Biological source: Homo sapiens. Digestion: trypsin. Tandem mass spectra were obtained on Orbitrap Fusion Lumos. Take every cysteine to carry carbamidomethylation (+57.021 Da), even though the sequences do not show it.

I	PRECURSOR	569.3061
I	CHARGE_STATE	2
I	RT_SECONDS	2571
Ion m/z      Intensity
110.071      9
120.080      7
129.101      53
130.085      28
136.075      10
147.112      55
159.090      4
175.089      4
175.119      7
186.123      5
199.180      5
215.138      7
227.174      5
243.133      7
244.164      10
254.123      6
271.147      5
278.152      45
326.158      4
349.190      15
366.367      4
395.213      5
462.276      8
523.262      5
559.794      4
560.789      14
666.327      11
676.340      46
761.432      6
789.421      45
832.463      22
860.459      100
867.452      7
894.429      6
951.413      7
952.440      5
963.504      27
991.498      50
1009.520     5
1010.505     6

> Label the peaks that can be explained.
m/z 147.11: y(1) +K
m/z 278.15: y(2) +M
m/z 349.19: y(3) +A
m/z 462.28: y(4) +L
m/z 867.45: y(7) +LYE
m/z 271.15: b(2) +NR
m/z 676.34: b(5) +LYE
m/z 789.42: b(6) +L
m/z 395.21: b(6)++
m/z 860.46: b(7) +A
m/z 991.50: b(8) +M
m/z 129.10: y(1)-H2O
m/z 130.09: y(1)-NH3
m/z 254.12: b(2)-NH3
m/z 761.43: a(6)
m/z 832.46: a(7)
m/z 963.50: a(8)
m/z 560.79: precursor-NH3++
m/z 215.14: int. EL-CO
m/z 243.13: int. EL
m/z 136.08: immonium Y

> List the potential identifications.
NRLYELAMK (confidence 99%)

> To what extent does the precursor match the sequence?
Taking 569.3079 as the calculated m/z, the error equals -3.1 ppm.

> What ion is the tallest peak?
At m/z 860.459: b(7), corresponding to the first 7 residues (NRLYELA), charge 1+.

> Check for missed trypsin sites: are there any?
Missed cleavage count: 1; located after R2.